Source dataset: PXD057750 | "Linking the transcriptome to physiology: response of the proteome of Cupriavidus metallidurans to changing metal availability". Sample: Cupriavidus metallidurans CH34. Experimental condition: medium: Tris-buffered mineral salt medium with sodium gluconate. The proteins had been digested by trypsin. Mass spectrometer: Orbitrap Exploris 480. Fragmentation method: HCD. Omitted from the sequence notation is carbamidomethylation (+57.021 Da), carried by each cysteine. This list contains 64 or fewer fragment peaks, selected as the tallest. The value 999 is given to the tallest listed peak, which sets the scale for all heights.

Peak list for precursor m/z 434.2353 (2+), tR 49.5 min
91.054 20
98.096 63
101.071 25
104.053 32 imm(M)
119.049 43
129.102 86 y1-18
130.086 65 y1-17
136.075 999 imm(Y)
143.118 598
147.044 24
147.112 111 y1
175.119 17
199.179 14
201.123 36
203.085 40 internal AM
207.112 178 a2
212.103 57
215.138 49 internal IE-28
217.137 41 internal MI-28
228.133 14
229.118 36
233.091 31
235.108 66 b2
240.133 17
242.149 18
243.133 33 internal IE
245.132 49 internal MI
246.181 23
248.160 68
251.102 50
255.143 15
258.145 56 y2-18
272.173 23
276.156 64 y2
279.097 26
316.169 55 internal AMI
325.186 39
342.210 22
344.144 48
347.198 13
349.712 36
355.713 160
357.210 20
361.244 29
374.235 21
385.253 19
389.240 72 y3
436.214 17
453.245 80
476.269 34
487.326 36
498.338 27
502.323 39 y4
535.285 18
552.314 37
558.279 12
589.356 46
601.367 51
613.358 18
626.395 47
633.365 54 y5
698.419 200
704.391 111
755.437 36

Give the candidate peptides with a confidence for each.
YAMIIEK (99%)

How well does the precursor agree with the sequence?
The theoretical value, m/z 434.2359, yields a relative error of -1.3 ppm.

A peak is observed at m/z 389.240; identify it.
The identity of the m/z 389.240 peak is y3: the last 3 residues (IEK), charge 1+.

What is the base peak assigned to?
Assignment for m/z 136.075: imm(Y), i.e. the immonium ion of tyrosine.